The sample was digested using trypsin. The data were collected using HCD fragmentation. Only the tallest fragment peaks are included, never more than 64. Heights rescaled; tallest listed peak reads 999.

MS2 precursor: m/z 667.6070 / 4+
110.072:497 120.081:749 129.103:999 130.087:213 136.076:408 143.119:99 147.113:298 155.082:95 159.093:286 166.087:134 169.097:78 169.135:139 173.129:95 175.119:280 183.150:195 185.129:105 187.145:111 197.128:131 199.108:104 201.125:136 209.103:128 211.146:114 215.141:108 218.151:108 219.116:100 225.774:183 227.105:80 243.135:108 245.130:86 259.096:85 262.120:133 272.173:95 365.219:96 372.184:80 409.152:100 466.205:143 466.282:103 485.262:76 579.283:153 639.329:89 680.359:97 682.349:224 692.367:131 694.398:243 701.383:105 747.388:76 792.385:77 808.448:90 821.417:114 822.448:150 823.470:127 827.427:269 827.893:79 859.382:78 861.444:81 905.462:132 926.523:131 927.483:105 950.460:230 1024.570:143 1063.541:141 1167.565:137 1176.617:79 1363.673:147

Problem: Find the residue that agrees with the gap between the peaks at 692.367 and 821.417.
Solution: Spacing 129.050 -> glutamate (E), residue mass 129.043.

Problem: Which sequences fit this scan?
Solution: HAQEILEELLKPVDETQDIYKR
Confidence: secure, 99%
Alternative assignments: none close

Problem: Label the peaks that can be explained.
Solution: Imm-H 110.072, Imm-Y 136.076, y1 175.119, b2 209.103, b4 466.205, y3 466.282, int EILE 485.262, b5 579.283, y11(2+) 682.349, b6 692.367, y5 694.398, b12(2+) 701.383, b14(2+) 808.448, b7 821.417, y6 822.448, b8 950.460, b9 1063.541, y9 1167.565, b10 1176.617, y11 1363.673

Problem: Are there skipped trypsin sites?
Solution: The chain stayed uncut after K21, which makes 1.

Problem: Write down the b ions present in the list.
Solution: b2, b4, b5, b6, b7, b8, b9, b10, b12 and b14.

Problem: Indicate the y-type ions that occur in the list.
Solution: y1, y3, y5, y6, y9 and y11.